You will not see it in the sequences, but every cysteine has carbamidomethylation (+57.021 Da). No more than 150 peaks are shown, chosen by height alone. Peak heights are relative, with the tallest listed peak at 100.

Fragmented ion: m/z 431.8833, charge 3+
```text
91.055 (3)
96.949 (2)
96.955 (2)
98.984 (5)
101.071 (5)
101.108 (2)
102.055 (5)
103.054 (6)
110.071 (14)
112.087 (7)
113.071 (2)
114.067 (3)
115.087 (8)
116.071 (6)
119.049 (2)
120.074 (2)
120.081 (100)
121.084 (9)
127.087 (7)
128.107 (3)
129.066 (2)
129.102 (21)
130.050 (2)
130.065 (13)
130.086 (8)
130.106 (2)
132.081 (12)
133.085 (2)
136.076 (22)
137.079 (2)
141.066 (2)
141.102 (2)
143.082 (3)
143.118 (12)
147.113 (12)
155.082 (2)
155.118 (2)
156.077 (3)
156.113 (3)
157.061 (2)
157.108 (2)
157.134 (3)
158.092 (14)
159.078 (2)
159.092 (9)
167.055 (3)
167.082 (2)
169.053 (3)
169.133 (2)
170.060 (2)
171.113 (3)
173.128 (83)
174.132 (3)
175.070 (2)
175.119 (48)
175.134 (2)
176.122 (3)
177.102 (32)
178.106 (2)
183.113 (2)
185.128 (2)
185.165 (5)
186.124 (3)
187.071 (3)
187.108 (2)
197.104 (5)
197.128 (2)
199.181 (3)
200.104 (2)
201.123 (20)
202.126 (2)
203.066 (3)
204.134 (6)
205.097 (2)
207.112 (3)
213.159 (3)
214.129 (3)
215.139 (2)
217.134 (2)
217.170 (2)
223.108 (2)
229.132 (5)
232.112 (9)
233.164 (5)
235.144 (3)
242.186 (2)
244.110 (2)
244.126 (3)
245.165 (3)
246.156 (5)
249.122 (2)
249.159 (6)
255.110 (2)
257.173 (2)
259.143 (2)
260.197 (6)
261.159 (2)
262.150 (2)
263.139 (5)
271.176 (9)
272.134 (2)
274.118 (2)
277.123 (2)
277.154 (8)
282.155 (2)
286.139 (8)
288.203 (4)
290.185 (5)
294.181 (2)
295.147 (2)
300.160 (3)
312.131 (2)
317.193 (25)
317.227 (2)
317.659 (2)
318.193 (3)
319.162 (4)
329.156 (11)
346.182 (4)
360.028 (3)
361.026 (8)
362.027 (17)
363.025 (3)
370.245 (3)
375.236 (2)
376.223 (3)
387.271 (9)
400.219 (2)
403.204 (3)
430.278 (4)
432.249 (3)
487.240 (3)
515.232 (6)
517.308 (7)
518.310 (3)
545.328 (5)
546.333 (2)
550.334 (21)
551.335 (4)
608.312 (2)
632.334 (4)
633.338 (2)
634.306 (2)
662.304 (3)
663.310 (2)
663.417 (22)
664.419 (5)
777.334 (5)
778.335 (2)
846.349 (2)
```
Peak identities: 112.087 (Imm-R-NH3), 120.081 (Imm-F), 121.084 (Imm-F 13C), 156.077 (b3-H2O 2+), 157.108 (y1-H2O), 158.092 (y1-NH3), 159.092 (Imm-W), 175.119 (y1), 176.122 (y1 13C), 197.104 (b2-NH3), 214.129 (b2), 229.132 (y2-NH3), 246.156 (y2), 312.131 (b3-NH3), 317.193 (y3), 318.193 (y3 13C), 329.156 (b3), 430.278 (y4), 487.240 (a4), 515.232 (b4), 517.308 (y5), 518.310 (y5 13C), 632.334 (y6), 633.338 (y6 13C), 634.306 (a5), 662.304 (b5), 663.310 (b5 13C), 777.334 (b6), 778.335 (b6 13C), 846.349 (b7-H2O)
Call: GRDWFDSIAAR - firm
Molecular formula: C57H84N18O17 | Calculated mass: 1292.6262 Da | Error: +1.5 ppm | Intensity explained: 31% | Backbone bonds with an ion: 9 of 10 | Order not shown by the fragments: G1-R2

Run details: Protein digestion was performed with trypsin. Fragmentation mode: HCD.